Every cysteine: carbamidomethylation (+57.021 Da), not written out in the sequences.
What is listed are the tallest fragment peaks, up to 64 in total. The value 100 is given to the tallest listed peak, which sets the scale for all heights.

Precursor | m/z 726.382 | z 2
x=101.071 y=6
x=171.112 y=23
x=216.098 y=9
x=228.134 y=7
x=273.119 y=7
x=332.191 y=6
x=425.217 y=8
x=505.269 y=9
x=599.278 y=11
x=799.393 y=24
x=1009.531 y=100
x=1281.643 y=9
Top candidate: VAGSQPITVAW(diox)YK (40%)
Observed mass: 1450.749 Da
Matched peaks: y8 1009.531 | y6 799.393 | b2 171.112 | y4 599.278 | SQ internal 216.098 | y8^2 505.269 | y11 1281.643 | b5-H2O 425.217 | b3 228.134 | GSQ internal 273.119 | Imm-Q 101.071

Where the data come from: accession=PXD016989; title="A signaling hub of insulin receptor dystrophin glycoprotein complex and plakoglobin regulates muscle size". Species: Mus musculus. The study asks how plakoglobin, the dystrophin glycoprotein complex and the insulin receptor form a signaling assembly that controls mouse skeletal muscle size. Plakoglobin-containing protein complexes from mouse muscle were purified by chromatography (gel filtration, anion exchange or 6His-plakoglobin pull-down), separated by SDS-PAGE and identified by mass spectrometry. Digest: trypsin. The peptide ions were fragmented by HCD; the mass spectrometer was Q Exactive.